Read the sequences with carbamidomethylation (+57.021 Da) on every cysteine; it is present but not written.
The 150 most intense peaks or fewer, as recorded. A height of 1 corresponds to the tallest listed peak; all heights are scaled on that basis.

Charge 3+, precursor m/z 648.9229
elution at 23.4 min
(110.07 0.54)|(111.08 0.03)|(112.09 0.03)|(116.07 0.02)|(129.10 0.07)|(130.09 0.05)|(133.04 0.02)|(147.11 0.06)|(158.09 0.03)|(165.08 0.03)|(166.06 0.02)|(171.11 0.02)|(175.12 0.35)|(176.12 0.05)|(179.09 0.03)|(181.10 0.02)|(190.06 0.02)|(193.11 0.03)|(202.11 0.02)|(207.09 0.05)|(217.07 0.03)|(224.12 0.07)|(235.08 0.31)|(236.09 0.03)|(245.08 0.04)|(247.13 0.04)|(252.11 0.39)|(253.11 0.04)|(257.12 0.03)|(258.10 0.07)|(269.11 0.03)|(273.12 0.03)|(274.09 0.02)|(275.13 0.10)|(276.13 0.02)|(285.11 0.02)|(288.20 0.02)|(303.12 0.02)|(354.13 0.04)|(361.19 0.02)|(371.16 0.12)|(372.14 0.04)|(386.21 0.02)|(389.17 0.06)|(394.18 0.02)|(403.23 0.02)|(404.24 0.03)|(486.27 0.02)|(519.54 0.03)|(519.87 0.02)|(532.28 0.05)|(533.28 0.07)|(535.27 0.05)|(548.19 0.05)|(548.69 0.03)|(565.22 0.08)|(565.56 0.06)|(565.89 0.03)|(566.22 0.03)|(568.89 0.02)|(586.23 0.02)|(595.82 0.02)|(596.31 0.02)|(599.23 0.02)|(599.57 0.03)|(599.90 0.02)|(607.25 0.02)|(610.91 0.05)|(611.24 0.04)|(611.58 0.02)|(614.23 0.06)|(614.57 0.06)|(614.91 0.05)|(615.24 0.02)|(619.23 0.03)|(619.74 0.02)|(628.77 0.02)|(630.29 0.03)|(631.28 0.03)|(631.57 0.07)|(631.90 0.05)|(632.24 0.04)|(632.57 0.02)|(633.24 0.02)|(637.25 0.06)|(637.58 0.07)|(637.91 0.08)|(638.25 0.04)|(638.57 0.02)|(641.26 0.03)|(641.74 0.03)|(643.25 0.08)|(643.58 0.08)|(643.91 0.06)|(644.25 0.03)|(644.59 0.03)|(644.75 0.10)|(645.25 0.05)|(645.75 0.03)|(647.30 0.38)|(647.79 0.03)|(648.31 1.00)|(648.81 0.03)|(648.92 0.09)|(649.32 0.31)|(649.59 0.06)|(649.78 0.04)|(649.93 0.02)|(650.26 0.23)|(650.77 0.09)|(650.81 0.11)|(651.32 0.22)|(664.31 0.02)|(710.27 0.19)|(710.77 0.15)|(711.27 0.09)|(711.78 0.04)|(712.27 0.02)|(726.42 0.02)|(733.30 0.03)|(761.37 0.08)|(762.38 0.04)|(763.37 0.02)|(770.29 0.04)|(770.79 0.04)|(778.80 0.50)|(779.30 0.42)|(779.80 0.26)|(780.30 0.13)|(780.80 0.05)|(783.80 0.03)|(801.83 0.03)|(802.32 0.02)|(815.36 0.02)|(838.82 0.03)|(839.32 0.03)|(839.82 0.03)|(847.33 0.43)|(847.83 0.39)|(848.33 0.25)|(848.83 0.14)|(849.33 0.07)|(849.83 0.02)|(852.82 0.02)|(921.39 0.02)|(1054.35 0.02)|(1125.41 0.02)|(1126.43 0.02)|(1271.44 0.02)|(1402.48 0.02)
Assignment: no confident match
Observed mass: 1943.747 Da

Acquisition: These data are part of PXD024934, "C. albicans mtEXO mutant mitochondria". Derived from Candida albicans. Recorded for this sample: material: isolated mitochondria; extract: FASP trypsin digest. Protein digestion was performed with trypsin. Fragmentation was carried out by HCD, with LTQ Orbitrap Elite as the instrument.